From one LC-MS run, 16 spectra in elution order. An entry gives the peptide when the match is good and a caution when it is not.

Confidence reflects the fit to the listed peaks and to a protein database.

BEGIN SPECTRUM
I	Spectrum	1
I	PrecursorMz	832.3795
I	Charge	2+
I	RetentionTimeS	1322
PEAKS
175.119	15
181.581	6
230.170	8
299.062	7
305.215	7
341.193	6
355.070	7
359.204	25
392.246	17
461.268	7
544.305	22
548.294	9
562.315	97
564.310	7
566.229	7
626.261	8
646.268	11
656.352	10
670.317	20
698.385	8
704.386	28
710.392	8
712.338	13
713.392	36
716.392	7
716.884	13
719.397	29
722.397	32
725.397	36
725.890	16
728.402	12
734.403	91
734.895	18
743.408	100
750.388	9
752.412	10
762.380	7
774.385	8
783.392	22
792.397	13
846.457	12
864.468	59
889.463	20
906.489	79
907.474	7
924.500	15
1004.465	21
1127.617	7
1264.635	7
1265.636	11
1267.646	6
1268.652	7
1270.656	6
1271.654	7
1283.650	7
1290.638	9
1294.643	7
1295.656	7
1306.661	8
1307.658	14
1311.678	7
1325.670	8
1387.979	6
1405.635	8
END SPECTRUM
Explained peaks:
175.119  y1
1004.465  y8
392.246  b1
341.193  y3-H3PO4
906.489  y8-H3PO4
461.268  b2-H2O
562.315  b3-H3PO4
1127.617  b8-H3PO4
564.310  b8-H3PO4^2+
783.392  precursor-H3PO4^2+
305.215  tag ion
Plausible peptides:
- [TMTpro]-SST[Phospho]PPRQSPS[Phospho]R: 0.55
- [TMTpro]-SST[Phospho]PPRQS[Phospho]PSR: 0.25
- none of these: 0.20
Taxon: Homo sapiens

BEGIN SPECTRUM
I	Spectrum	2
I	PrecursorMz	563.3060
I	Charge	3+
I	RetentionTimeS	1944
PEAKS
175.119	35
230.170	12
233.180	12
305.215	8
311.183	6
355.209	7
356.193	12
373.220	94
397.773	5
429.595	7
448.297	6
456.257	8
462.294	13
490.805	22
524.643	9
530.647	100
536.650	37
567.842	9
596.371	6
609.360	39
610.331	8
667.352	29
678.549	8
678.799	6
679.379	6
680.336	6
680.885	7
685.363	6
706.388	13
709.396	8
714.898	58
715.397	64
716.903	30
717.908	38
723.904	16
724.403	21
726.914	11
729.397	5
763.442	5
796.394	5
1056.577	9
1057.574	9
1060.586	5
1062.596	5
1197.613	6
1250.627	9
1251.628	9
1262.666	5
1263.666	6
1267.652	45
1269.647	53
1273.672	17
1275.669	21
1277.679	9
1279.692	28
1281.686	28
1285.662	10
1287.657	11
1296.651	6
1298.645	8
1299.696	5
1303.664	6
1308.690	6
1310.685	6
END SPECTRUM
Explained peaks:
175.119  y1
373.220  y3
397.773  b2^2+
462.294  b3^2+
490.805  b4^2+
567.842  b6^2+
355.209  y3-H2O
356.193  y3-NH3
456.257  y4-H3PO4
610.331  y6-H3PO4
667.352  y7-H3PO4
796.394  y8-H3PO4
609.360  b7-H3PO4^2+
530.647  precursor-H3PO4^3+
305.215  tag ion
Plausible peptides:
- [TMTpro]-GK[TMTpro]EGPGT[Phospho]PTR: 0.99
Elemental formula: C57[13C]14H121N16[15N]4O24P; Monoisotopic mass: 1686.8951 Da; Share of listed intensity explained: 35%; Taxon: Homo sapiens

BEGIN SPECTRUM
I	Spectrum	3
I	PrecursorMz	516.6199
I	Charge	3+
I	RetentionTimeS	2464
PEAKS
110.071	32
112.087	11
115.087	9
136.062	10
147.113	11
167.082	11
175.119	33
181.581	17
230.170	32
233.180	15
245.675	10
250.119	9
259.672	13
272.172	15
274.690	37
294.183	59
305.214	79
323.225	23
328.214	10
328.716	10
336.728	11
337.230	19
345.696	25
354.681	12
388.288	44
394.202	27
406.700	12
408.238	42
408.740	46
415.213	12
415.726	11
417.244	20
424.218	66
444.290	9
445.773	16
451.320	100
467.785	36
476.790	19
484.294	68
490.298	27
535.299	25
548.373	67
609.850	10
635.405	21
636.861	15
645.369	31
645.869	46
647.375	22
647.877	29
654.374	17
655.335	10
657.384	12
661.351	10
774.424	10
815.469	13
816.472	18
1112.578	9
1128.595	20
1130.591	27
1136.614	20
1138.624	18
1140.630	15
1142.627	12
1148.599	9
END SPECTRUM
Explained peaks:
451.320  y1
548.373  y2
274.690  y2^2+
635.405  y3
259.672  b2^2+
294.183  b3-H3PO4^2+
815.469  b5-H3PO4
408.238  b5-H3PO4^2+
774.424  precursor^2+
112.087  imm. R-NH3
305.214  tag ion
Plausible peptides:
- [TMTpro]-RGS[Phospho]IDSPK[TMTpro]: 0.95
Elemental formula: C51[13C]14H113N14[15N]4O22P; Monoisotopic mass: 1546.8366 Da; Share of listed intensity explained: 29%; Taxon: Homo sapiens

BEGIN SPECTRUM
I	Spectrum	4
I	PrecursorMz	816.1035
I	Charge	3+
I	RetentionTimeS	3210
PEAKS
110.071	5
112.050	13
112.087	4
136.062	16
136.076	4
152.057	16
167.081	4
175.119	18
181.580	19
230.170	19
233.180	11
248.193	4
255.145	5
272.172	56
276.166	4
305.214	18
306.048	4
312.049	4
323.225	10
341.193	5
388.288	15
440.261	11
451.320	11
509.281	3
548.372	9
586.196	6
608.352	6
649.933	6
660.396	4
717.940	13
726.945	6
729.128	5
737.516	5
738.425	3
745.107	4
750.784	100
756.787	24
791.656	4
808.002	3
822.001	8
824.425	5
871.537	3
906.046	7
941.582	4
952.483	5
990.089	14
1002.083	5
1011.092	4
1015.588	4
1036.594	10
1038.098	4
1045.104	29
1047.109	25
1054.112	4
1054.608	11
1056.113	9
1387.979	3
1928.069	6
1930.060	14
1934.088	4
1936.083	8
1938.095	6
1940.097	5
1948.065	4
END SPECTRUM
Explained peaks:
175.119  y1
272.172  y2
737.516  b1
649.933  b3^2+
822.001  b6^2+
871.537  b7^2+
255.145  y2-NH3
341.193  y3-H3PO4
440.261  y4-H3PO4
906.046  b8-H3PO4^2+
112.087  imm. R-NH3
305.214  tag ion
Plausible peptides:
- [TMTpro]-K[TMTpro]K[TMTpro]EQSEVS[Phospho]VS[Phospho]PR: 0.99
Elemental formula: C81[13C]21H177N21[15N]6O36P2; Monoisotopic mass: 2445.2851 Da; Share of listed intensity explained: 22%; Taxon: Homo sapiens

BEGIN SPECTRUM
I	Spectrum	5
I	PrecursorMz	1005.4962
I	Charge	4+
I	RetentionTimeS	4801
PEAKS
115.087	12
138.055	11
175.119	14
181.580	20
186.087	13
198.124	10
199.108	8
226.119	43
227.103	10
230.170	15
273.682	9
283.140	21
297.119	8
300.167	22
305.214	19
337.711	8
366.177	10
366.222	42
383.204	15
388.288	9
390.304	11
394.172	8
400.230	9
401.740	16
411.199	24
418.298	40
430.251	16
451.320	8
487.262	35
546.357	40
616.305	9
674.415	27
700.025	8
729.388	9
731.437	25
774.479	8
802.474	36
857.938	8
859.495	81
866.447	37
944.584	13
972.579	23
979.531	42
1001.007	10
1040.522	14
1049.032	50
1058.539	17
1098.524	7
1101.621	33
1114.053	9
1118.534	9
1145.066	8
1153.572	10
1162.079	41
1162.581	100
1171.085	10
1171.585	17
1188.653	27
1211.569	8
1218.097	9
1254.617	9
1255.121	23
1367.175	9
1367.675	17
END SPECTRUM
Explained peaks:
175.119  y1
400.230  y3
487.262  y4
616.305  y5
729.388  y6
866.447  y7
979.531  y8
418.298  b1
546.357  b2
674.415  b3
731.437  b4
802.474  b5
859.495  b6
972.579  b7
1101.621  b8
1188.653  b9
383.204  y3-NH3
857.938  y14-NH3^2+
1049.032  y19-H3PO4^2+
1162.079  y21-H3PO4^2+
1254.617  y23-H3PO4^2+
1367.175  y25-H3PO4^2+
390.304  a1
774.479  a5
944.584  a7
186.087  internal QG
198.124  internal PQ-CO
199.108  internal PE-CO
226.119  internal PQ
227.103  internal PE
283.140  internal PQG
366.177  internal DLH
411.199  internal PQGQ
305.214  tag ion
1162.581  y21-H3PO4^2+ isotope
1255.121  y23-H3PO4^2+ isotope
1367.675  y25-H3PO4^2+ isotope
Plausible peptides:
- [TMTpro]-LQQGAGLESPQGQPEPGAAS[Phospho]PQRQQDLHLESPQR: 0.99
Elemental formula: C160[13C]7H270N51[15N]2O60P; Monoisotopic mass: 4017.9619 Da; Share of listed intensity explained: 74%; Taxon: Homo sapiens

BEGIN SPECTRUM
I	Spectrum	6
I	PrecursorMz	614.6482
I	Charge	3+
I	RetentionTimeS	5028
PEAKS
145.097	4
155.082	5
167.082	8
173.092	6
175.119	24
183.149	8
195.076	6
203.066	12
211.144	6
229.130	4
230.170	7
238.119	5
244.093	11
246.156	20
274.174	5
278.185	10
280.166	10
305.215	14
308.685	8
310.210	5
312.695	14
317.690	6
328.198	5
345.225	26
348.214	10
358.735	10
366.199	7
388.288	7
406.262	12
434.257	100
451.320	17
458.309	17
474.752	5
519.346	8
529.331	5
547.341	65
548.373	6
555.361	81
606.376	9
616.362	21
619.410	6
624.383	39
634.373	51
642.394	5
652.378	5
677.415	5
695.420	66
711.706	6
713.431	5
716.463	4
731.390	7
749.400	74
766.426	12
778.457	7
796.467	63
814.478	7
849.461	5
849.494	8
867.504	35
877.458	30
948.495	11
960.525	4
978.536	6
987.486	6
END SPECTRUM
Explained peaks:
175.119  y1
246.156  y2
345.225  y3
458.309  y4
555.361  y5
278.185  y5^2+
434.257  b1
547.341  b2
634.373  b3
749.400  b4
877.458  b5
948.495  b6
229.130  y2-NH3
328.198  y3-NH3
624.383  y6-H3PO4
312.695  y6-H3PO4^2+
695.420  y7-H3PO4
348.214  y7-H3PO4^2+
796.467  y8-H3PO4
867.504  y9-H3PO4
529.331  b2-H2O
616.362  b3-H2O
731.390  b4-H2O
406.262  a1
519.346  a2
606.376  a3
849.461  a5
145.097  internal AT-CO
155.082  internal AT-H2O
173.092  internal AT
183.149  internal PI-CO
203.066  internal SD
211.144  internal PI
244.093  internal DQ
310.210  internal PIV
305.215  tag ion
Plausible peptides:
- [TMTpro]-ELSDQATAS[Phospho]PIVAR: 0.99
Elemental formula: C69[13C]7H130N19[15N]2O29P; Monoisotopic mass: 1840.9256 Da; Share of listed intensity explained: 82%; Taxon: Homo sapiens

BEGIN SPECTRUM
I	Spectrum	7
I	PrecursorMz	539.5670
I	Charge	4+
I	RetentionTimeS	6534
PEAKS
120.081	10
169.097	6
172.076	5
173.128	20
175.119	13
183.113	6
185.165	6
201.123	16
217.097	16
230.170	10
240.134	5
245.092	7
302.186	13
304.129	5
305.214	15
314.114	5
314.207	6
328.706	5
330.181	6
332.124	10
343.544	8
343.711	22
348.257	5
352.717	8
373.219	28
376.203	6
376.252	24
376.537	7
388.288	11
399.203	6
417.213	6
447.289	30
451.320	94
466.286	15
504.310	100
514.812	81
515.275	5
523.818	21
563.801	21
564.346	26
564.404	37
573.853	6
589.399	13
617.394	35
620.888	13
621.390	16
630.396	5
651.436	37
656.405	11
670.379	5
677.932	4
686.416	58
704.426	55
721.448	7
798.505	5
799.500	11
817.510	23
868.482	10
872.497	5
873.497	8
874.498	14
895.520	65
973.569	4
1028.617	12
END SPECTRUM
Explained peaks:
175.119  y1
373.219  y3
515.275  y6^2+
563.801  y7^2+
376.203  y7^3+
376.252  b1
447.289  b2
504.310  b3
617.394  b4
704.426  b5
817.510  b6
466.286  y6-H3PO4^2+
1028.617  y7-H3PO4
514.812  y7-H3PO4^2+
564.346  y8-H3PO4^2+
620.888  y9-H3PO4^2+
686.416  b5-H2O
799.500  b6-H2O
348.257  a1
589.399  a4
173.128  internal IS-CO
183.113  internal IS-H2O
201.123  internal IS
314.207  internal ISL
305.214  tag ion
376.537  y7^3+ isotope
621.390  y9-H3PO4^2+ isotope
Plausible peptides:
- [TMTpro]-AAGISLIVPGK[TMTpro]S[Phospho]PTR: 0.98
Elemental formula: C81[13C]14H166N21[15N]4O28P; Monoisotopic mass: 2154.2423 Da; Share of listed intensity explained: 57%; Taxon: Homo sapiens

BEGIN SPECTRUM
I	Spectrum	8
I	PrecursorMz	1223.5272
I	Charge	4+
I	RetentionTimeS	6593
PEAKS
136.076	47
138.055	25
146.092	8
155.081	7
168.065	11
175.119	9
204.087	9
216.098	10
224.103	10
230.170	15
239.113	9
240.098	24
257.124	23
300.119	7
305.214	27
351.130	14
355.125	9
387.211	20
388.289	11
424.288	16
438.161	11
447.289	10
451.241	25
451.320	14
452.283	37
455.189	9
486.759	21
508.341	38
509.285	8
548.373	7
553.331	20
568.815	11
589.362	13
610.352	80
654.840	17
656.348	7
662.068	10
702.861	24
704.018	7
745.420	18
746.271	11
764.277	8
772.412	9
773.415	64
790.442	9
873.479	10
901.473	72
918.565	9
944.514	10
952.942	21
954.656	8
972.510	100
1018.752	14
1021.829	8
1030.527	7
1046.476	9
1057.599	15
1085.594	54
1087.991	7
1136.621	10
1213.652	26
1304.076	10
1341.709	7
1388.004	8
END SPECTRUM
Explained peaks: -
Plausible peptides: no confident match

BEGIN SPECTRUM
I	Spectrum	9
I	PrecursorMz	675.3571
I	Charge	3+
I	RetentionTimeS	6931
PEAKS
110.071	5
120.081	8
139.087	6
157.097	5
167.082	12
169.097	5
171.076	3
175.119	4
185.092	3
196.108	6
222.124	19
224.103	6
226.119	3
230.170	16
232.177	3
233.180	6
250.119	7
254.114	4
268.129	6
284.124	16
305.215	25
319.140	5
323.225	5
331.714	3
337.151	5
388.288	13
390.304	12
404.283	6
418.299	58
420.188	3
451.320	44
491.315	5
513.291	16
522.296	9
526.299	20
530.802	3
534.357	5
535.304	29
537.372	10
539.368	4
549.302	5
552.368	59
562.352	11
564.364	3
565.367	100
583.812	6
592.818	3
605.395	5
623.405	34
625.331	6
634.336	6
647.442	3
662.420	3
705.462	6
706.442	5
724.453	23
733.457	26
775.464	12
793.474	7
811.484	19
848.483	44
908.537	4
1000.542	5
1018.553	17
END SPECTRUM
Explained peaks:
451.320  y1
552.368  y2
623.405  y3
724.453  y4
811.484  y5
908.537  y6
418.299  b1
565.367  b2
662.420  b3
733.457  b4
848.483  b5
534.357  y2-H2O
605.395  y3-H2O
706.442  y4-H2O
793.474  y5-H2O
1018.553  b7-H3PO4
390.304  a1
537.372  a2
705.462  a4
157.097  internal PS-CO
167.082  internal PS-H2O
169.097  internal PA
185.092  internal PS
284.124  internal PAD
120.081  imm. F
305.215  tag ion
Plausible peptides:
- [TMTpro]-LFPADTS[Phospho]PSTATK[TMTpro]: 0.85
- [TMTpro]-LFPADT[Phospho]SPSTATK[TMTpro]: 0.15
Elemental formula: C75[13C]14H145N16[15N]4O30P; Monoisotopic mass: 2023.0524 Da; Share of listed intensity explained: 66%; Taxon: Homo sapiens

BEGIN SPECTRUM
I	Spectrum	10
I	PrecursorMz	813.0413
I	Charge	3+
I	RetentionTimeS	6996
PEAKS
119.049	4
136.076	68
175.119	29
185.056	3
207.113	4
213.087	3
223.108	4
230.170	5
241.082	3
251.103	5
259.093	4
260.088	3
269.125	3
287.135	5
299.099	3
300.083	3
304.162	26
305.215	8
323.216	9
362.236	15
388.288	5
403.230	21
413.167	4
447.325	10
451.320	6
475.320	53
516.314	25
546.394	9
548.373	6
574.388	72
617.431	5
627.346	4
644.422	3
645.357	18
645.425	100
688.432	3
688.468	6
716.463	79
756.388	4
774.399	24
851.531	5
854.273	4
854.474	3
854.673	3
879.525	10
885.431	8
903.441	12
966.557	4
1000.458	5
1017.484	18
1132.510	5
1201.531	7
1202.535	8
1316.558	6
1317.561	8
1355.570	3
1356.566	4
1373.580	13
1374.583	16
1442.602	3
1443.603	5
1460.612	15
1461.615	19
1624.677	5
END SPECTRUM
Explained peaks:
175.119  y1
304.162  y2
403.230  y3
516.314  y4
645.357  y5
774.399  y6
903.441  y7
1017.484  y8
1132.510  y9
362.236  b1
475.320  b2
574.388  b3
645.425  b4
716.463  b5
879.525  b6
966.557  b7
287.135  y2-NH3
627.346  y5-H2O
756.388  y6-H2O
885.431  y7-H2O
1000.458  y8-NH3
1201.531  y10-H3PO4
1316.558  y11-H3PO4
1373.580  y12-H3PO4
1460.612  y13-H3PO4
447.325  a2
546.394  a3
617.431  a4
688.468  a5
851.531  a6
223.108  internal YS-CO
241.082  internal EE-H2O
251.103  internal YS
259.093  internal EE
260.088  internal SGD
136.076  imm. Y
305.215  tag ion
1202.535  y10-H3PO4 isotope
1317.561  y11-H3PO4 isotope
1374.583  y12-H3PO4 isotope
1461.615  y13-H3PO4 isotope
Plausible peptides:
- [TMTpro]-GLVAAYSGDS[Phospho]DNEEELVER: 0.99
Elemental formula: C93[13C]7H159N24[15N]2O42P; Monoisotopic mass: 2436.1018 Da; Share of listed intensity explained: 89%; Taxon: Homo sapiens

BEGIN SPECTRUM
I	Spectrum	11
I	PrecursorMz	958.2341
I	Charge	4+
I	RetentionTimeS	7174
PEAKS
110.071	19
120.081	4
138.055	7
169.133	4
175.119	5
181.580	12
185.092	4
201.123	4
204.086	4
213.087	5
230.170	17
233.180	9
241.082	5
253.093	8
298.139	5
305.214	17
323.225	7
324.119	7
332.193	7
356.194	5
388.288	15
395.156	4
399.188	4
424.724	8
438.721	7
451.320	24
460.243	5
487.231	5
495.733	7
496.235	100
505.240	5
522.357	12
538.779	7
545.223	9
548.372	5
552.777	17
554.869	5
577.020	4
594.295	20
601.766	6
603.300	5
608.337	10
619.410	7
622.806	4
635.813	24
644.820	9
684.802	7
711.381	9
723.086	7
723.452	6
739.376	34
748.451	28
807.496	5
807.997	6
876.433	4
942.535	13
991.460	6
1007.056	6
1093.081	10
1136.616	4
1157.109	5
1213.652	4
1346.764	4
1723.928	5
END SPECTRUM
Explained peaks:
451.320  y1
522.357  y2
748.451  y4
1346.764  y9
942.535  y14^2+
1007.056  y15^2+
1093.081  y17^2+
1157.109  y18^2+
1213.652  y19^2+
545.223  b6^2+
601.766  b7^2+
608.337  b3-H3PO4
739.376  b4-H3PO4
876.433  b5-H3PO4
438.721  b5-H3PO4^2+
991.460  b6-H3PO4
496.235  b6-H3PO4^2+
552.777  b7-H3PO4^2+
603.300  b8-H3PO4^2+
253.093  internal HD
298.139  internal PEA
110.071  imm. H
120.081  imm. F
305.214  tag ion
Plausible peptides:
- [TMTpro]-S[Phospho]FSMHDLTTIQGDEPVGQRPYQPLPEAK[TMTpro]: 0.55
- [TMTpro]-SFS[Phospho]MHDLTTIQGDEPVGQRPYQPLPEAK[TMTpro]: 0.45
Taxon: Homo sapiens

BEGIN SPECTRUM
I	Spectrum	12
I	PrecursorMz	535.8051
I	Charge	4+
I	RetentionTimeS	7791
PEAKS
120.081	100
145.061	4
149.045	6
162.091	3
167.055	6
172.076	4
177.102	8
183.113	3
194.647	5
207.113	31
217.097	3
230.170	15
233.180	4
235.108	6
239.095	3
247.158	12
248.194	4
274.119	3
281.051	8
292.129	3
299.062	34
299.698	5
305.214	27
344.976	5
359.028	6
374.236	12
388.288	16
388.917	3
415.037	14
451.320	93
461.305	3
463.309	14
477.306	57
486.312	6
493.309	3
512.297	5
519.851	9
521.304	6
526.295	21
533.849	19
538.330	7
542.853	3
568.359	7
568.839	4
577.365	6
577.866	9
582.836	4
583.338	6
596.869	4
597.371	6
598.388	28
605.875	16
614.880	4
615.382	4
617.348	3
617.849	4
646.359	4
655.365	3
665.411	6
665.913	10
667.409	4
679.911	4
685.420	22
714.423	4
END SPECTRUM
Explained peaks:
451.320  y1
598.388  y2
299.698  y2^2+
685.420  y3
526.295  b3^2+
582.836  b4^2+
667.409  y3-H2O
521.304  b2-H3PO4
477.306  b3-H3PO4^2+
533.849  b4-H3PO4^2+
577.365  b5-H3PO4^2+
617.348  b5-H2O^2+
605.875  b6-H3PO4^2+
145.061  internal SG
207.113  internal FS-CO
217.097  internal FS-H2O
235.108  internal FS
274.119  internal SGF-H2O
292.129  internal SGF
120.081  imm. F
305.214  tag ion
577.866  b5-H3PO4^2+ isotope
583.338  b4^2+ isotope
617.849  b5-H2O^2+ isotope
Plausible peptides:
- [TMTpro]-S[Phospho]FK[TMTpro]LSGFSFK[TMTpro]: 0.98
Elemental formula: C80[13C]21H158N15[15N]6O26P; Monoisotopic mass: 2139.1951 Da; Share of listed intensity explained: 63%; Taxon: Homo sapiens

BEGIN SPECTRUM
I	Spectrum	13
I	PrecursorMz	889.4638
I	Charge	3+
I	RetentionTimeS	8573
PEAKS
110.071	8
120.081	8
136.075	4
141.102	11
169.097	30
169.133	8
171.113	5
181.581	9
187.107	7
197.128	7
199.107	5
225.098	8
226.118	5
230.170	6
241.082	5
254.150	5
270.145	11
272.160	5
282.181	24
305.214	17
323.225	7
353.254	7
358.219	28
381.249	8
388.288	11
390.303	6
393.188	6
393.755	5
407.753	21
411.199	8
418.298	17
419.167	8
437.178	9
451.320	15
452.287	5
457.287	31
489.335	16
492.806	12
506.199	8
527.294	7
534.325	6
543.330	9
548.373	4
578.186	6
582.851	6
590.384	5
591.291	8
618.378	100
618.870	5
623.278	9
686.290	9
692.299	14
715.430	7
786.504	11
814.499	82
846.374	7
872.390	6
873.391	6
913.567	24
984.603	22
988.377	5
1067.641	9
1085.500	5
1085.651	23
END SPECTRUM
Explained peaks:
187.107  y2
411.199  y4
623.278  y6
988.377  y9
418.298  b1
489.335  b2
618.378  b3
715.430  b4
814.499  b5
913.567  b6
984.603  b7
1085.651  b8
169.097  y2-H2O
393.188  y4-H2O
692.299  y7-H3PO4
1067.641  b8-H2O
390.303  a1
590.384  a3
786.504  a5
169.133  internal PV-CO
171.113  internal VA
197.128  internal PV
199.107  internal TP
225.098  internal HS
254.150  internal VAT-H2O
270.145  internal ATP
272.160  internal VAT
282.181  internal PAL
381.249  internal PALV
437.178  internal PDHS
452.287  internal PALVA
578.186  internal PTS[Phospho]PD
110.071  imm. H
305.214  tag ion
Plausible peptides:
- [TMTpro]-LAEPVVATPALVAAAPTS[Phospho]PDHSPA: 0.95
Elemental formula: C110[13C]7H190N27[15N]2O39P; Monoisotopic mass: 2665.3689 Da; Share of listed intensity explained: 65%; Taxon: Homo sapiens

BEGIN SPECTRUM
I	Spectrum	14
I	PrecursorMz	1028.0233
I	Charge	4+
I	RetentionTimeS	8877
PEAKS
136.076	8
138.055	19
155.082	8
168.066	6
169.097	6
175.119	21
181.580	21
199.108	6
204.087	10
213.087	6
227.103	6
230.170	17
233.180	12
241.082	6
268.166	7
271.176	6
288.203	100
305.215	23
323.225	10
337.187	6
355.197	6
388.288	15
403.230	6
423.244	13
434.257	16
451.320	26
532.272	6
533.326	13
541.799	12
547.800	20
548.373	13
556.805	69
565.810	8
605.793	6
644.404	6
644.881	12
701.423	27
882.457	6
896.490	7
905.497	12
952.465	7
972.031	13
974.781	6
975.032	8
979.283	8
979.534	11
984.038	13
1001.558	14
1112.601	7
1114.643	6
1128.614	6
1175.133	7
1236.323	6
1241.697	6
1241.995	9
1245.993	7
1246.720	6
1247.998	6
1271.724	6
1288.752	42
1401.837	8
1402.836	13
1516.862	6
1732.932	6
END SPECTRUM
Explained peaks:
175.119  y1
288.203  y2
403.230  y3
532.272  y4
1288.752  y8
644.881  y8^2+
1401.837  y9
701.423  y9^2+
1516.862  y10
1732.932  y12
434.257  b1
533.326  b2
271.176  y2-NH3
1271.724  y8-NH3
423.244  b5-H3PO4^2+
605.793  b8-H3PO4^2+
268.166  internal PGL
355.197  internal PGLS
644.404  internal PNK[TMTpro]
1001.558  internal PNK[TMTpro]IED
305.215  tag ion
1402.836  y9 isotope
Plausible peptides:
- [TMTpro]-EVS[Phospho]SRPST[Phospho]PGLSVVSGISATSEDIPNK[TMTpro]IEDLR: 0.20
- [TMTpro]-EVSS[Phospho]RPST[Phospho]PGLSVVSGISATSEDIPNK[TMTpro]IEDLR: 0.15
- [TMTpro]-EVS[Phospho]SRPSTPGLS[Phospho]VVSGISATSEDIPNK[TMTpro]IEDLR: 0.05
- [TMTpro]-EVSS[Phospho]RPSTPGLS[Phospho]VVSGISATSEDIPNK[TMTpro]IEDLR: 0.05
- none of these: 0.55

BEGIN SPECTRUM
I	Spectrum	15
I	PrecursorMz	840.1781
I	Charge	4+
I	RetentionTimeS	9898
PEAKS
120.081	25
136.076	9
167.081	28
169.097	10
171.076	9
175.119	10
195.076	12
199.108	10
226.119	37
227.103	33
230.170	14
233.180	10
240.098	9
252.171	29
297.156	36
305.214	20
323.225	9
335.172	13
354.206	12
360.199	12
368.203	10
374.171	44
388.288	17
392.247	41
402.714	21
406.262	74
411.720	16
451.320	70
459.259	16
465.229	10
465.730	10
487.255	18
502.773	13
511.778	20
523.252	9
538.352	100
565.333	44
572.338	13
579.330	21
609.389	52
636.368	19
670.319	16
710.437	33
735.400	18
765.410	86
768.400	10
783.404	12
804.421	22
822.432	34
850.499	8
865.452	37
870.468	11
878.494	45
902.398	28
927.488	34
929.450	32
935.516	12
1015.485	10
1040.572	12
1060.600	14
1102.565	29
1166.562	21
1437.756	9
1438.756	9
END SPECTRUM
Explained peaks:
451.320  y1
538.352  y2
609.389  y3
710.437  y4
870.468  y5
927.488  y6
1040.572  y7
406.262  b1
670.319  b3
572.338  b3-H3PO4
735.400  b4-H3PO4
822.432  b5-H3PO4
902.398  b5-H2O
935.516  b6-H3PO4
1015.485  b6-H2O
1437.756  b11-H3PO4
297.156  internal PQA
374.171  internal PEF
487.255  internal PEFI
523.252  internal PQAPE
120.081  imm. F
136.076  imm. Y
305.214  tag ion
1438.756  b11-H3PO4 isotope
Plausible peptides:
- [TMTpro]-TPS[Phospho]YSISSTLNPQAPEFILGC[Carbamidomethyl]TASK[TMTpro]: 0.95
Elemental formula: C133[13C]14H236N31[15N]4O49PS; Monoisotopic mass: 3356.6861 Da; Share of listed intensity explained: 46%; Taxon: Homo sapiens

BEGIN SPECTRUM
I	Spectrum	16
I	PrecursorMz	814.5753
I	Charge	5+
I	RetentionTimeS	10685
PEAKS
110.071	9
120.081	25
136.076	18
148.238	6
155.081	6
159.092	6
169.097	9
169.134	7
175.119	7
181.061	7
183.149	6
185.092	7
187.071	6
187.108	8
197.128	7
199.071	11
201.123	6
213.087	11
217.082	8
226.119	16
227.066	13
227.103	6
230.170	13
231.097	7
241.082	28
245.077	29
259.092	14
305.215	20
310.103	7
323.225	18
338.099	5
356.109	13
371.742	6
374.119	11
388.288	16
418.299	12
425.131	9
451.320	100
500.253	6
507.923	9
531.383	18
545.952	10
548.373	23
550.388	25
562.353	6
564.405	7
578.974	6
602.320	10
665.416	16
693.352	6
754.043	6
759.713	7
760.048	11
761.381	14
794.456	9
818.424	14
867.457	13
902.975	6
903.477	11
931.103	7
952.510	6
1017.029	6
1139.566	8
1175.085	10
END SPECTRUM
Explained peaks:
451.320  y1
550.388  y2
665.416  y3
794.456  y4
500.253  b7^2+
761.381  b12^2+
507.923  b12^3+
867.457  b14^2+
902.975  b15^2+
602.320  b15^3+
952.510  b16^2+
1017.029  b17^2+
759.713  b19^3+
356.109  internal EED-H2O
374.119  internal EED
110.071  imm. H
305.215  tag ion
760.048  b19^3+ isotope
903.477  b15^2+ isotope
Plausible peptides:
- [TMTpro]-C[Carbamidomethyl]GSGPVHISGQHLVAVEEDAES[Phospho]EDEEEEDVK[TMTpro]: 0.90
Elemental formula: C154[13C]14H265N40[15N]4O68PS; Monoisotopic mass: 4067.8440 Da; Share of listed intensity explained: 38%; Taxon: Homo sapiens

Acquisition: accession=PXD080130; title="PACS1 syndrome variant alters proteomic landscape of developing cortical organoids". The biological material was derived from Homo sapiens. Organoids were sonicated and digested with trypsin on S-Traps, then labelled in five TMTpro 16-plexes with a pooled reference channel. Peptides were split for high-pH reverse-phase fractionation (8 fractions) and Fe-NTA phosphopeptide enrichment (5 fractions), then analysed on an Orbitrap Fusion Lumos. Recorded for this sample: material: cortical organoids. Protein cleavage by trypsin. Measured on Orbitrap Fusion Lumos (HCD).